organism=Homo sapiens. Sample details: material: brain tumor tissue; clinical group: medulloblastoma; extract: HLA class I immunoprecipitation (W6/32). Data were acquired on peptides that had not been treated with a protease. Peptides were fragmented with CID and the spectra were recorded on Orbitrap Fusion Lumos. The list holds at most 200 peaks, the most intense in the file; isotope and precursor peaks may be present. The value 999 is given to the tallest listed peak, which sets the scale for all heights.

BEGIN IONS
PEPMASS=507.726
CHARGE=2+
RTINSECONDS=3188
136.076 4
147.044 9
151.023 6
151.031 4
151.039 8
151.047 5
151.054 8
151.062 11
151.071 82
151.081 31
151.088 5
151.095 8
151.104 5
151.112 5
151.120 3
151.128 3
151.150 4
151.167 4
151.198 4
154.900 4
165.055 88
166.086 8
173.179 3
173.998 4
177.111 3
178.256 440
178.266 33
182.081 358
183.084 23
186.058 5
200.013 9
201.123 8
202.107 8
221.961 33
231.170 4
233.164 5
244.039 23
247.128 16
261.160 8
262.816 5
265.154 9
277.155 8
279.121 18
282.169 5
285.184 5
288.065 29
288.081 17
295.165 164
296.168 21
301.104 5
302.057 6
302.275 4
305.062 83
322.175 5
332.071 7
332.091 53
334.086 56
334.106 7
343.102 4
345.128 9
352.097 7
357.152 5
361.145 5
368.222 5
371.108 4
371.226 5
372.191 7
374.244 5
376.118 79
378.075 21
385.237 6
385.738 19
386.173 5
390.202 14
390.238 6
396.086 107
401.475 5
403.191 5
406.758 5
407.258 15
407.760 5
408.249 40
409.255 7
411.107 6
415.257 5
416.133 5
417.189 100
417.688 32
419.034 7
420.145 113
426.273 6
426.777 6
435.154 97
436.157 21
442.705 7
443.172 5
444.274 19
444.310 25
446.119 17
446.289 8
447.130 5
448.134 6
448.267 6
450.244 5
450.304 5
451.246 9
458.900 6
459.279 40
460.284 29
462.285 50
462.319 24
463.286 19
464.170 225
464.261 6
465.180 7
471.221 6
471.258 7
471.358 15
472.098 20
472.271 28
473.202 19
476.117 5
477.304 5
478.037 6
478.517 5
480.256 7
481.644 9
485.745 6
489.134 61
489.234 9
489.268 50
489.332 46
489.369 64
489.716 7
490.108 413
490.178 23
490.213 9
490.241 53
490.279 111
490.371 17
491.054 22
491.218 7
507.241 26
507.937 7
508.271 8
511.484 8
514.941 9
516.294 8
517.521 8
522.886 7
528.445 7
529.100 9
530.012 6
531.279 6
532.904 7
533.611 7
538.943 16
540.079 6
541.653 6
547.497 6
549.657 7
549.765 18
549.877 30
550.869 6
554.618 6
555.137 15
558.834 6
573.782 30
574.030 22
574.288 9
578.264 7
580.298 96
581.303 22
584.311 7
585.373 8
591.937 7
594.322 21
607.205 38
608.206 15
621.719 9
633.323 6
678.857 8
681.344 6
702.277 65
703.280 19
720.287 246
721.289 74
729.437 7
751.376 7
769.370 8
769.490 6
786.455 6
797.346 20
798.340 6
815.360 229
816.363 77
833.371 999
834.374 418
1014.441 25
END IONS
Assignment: AM[+15.9949]DTDGLLY [99%]
Monoisotopic mass: 1013.4376 Da
Cleavages seen: 5 of 8
From protein: Fibroblast growth factor 1 (FGF1, P05230)
Location: 81-89
Protein's organism: Homo sapiens
Precursor neutral mass: 1013.437 Da
Fragment matches:
mz,ion
136.08,Imm-Y
182.08,y1
183.08,y1 M+1
277.16,y2-18
295.17,y2
296.17,y2 M+1
334.11,b3
390.24,y3-18
408.25,y3
409.26,y3 M+1
435.15,b4
436.16,b4 M+1
580.30,y5
581.30,y5 M+1
607.21,b6
608.21,b6 M+1
681.34,y6
702.28,b7-18
703.28,b7-18 M+1
720.29,b7
721.29,b7 M+1
769.37,b8-64
815.36,b8-18
816.36,b8-18 M+1
833.37,b8
834.37,b8 M+1
1014.44,precursor